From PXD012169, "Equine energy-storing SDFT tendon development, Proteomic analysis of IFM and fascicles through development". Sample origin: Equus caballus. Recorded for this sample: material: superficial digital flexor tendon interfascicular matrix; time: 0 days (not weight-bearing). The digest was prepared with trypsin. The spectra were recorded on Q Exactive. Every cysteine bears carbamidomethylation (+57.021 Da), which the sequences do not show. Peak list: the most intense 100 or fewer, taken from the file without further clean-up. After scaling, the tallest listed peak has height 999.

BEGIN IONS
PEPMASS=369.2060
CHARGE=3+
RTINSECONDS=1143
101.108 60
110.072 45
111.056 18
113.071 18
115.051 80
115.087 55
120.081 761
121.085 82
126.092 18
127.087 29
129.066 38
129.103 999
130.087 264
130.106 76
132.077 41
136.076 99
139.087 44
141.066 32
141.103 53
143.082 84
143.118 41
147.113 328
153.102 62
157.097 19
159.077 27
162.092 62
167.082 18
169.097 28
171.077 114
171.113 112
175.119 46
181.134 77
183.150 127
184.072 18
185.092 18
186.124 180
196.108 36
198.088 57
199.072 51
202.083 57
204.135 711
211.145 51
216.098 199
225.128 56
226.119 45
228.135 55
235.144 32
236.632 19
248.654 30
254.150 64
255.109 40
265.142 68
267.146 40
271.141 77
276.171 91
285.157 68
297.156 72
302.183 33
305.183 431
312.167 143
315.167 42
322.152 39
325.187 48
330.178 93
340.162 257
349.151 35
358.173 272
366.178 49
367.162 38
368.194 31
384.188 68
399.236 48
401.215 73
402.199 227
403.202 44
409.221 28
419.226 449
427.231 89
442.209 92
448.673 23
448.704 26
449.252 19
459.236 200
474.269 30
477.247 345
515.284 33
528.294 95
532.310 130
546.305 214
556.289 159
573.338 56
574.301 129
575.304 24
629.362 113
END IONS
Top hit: FKGGSPLNTGK
Probability correct: 99%
Elemental formula: C49H80N14O15; Monoisotopic mass: 1104.5928 Da; Share of listed intensity explained: 68%; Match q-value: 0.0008; Protein match: Collagen alpha-3(VI) chain (COL6A3, A0A5F5PTP6); Residues: 1614-1624; Measured neutral mass: 1104.596 Da; Stretches of unproven order: F1-K2, G3-S5
Peak assignments:
m/z 147.113: y1
m/z 204.135: y2
m/z 305.183: y3
m/z 419.226: y4
m/z 532.310: y5
m/z 629.362: y6
m/z 276.171: b2
m/z 477.247: b5
m/z 574.301: b6
m/z 401.215: b8²⁺
m/z 129.103: y1-H2O
m/z 130.087: y1-NH3
m/z 186.124: y2-H2O
m/z 402.199: y4-NH3
m/z 515.284: y5-NH3
m/z 459.236: b5-H2O
m/z 556.289: b6-H2O
m/z 449.252: a5
m/z 546.305: a6
m/z 115.051: int GG
m/z 141.066: int TG-H2O
m/z 157.097: int SP-CO
m/z 159.077: int TG
m/z 167.082: int SP-H2O
m/z 183.150: int PL-CO
m/z 184.072: int GGS-H2O
m/z 185.092: int SP
m/z 198.088: int NT-H2O
m/z 202.083: int GGS
m/z 211.145: int PL
m/z 216.098: int NT
m/z 228.135: int LN
m/z 325.187: int PLN
m/z 330.178: int KGGS
m/z 101.108: immonium K
m/z 120.081: immonium F
m/z 121.085: immonium F M+1
m/z 130.106: y1-H2O M+1
m/z 403.202: y4-NH3 M+1
m/z 575.304: b6 M+1